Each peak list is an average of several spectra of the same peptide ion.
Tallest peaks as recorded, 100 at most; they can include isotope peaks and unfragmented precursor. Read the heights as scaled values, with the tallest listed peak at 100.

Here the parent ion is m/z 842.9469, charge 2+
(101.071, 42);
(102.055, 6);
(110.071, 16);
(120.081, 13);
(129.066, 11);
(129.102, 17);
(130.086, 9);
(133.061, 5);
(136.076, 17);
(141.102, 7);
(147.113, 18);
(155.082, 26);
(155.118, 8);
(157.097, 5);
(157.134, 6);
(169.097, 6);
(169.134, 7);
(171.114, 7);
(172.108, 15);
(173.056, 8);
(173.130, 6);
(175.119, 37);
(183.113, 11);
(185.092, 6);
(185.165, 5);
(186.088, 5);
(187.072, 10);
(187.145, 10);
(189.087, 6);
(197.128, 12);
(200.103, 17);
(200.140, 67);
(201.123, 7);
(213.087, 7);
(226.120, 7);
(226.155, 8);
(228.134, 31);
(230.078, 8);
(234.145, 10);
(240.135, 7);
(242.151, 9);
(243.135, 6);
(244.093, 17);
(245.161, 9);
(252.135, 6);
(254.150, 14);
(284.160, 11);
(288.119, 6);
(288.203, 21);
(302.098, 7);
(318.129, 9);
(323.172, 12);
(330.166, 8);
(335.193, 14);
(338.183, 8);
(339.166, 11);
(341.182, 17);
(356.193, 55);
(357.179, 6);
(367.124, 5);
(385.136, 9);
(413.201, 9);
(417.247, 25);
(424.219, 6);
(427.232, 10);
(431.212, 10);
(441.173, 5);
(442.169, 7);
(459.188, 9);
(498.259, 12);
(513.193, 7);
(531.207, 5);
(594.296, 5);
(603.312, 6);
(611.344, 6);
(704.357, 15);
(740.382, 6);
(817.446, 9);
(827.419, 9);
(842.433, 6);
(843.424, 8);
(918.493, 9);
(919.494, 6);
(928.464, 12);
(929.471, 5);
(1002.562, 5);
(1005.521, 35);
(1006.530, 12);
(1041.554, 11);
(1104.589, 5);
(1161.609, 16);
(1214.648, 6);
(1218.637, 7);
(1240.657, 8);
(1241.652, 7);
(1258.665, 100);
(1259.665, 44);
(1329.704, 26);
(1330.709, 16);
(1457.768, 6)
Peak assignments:
y1: 175.119
y2: 288.203
y3: 417.247
y5: 603.312
y6: 704.357
y7: 817.446
y8: 918.493
y9: 1005.521
y10: 1104.589
y11: 1161.609
y12: 1258.665
y13: 1329.704
y14: 1457.768
b2: 228.134
b3: 356.193
b4: 427.232
y12-H2O: 1240.657
b3-H2O: 338.183
b3-NH3: 339.166
a2: 200.140
internal GV-CO: 129.102
internal AP-CO: 141.102
internal PG: 155.082
internal GV: 157.097
internal AP: 169.097
internal QA-CO: 172.108
internal AD: 187.072
internal ST: 189.087
internal QA: 200.103
internal APG: 226.120
internal LQ: 242.151
internal EI: 243.135
internal PGV: 254.150
internal TAD: 288.119
internal PGVS: 341.182
Imm-Q: 101.071
Imm-E: 102.055
y8 isotope: 919.494
y9 isotope: 1006.530
y12-H2O isotope: 1241.652
y12 isotope: 1259.665
y13 isotope: 1330.709
Interpretation: NLQAPGVSTITADEIR - 99%
Modified residues: none | Elemental formula: C71H121N21O26 | Calculated mass: 1683.8792 Da | Matched intensity: 62% | Backbone bonds with an ion: 13 of 15 | From protein: Ferrienterobactin receptor (fepA, P05825) | Residues: 44-59 | Species: Escherichia coli

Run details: Sample from Escherichia coli. Method used for fragmentation: HCD.